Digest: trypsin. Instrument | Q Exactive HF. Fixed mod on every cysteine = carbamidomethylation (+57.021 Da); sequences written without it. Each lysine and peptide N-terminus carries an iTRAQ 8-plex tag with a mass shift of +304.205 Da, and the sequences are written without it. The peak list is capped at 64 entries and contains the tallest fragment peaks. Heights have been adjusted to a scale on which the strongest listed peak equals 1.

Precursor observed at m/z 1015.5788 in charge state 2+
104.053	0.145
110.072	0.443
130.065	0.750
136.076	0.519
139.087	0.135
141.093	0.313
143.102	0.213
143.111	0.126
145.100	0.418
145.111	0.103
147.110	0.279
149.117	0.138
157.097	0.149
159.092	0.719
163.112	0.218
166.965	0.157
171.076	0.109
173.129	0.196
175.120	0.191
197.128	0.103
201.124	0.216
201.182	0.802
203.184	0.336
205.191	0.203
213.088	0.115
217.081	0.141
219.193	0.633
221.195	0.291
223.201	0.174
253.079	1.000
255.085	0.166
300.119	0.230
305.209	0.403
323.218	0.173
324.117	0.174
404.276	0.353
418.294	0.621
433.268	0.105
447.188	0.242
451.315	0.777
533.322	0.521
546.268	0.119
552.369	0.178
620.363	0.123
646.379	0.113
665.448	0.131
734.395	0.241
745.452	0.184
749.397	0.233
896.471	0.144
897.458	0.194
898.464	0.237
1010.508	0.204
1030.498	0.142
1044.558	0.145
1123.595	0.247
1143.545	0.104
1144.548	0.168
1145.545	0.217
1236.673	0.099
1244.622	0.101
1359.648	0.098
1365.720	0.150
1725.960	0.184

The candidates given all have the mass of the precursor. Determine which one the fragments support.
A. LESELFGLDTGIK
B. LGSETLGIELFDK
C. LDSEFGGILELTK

C, namely LDSEFGGILELTK. Series b and y, matched ions: 2 for A, 2 for B and 12 for C.

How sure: 0.99
Fragment annotation: b1 (418.294) | y1 (451.315) | b2 (533.322) | y2 (552.369) | b3 (620.363) | y3 (665.448) | b4 (749.397) | b5 (896.471) | b7 (1010.508) | b8 (1123.595) | b9 (1236.673) | b10 (1365.720)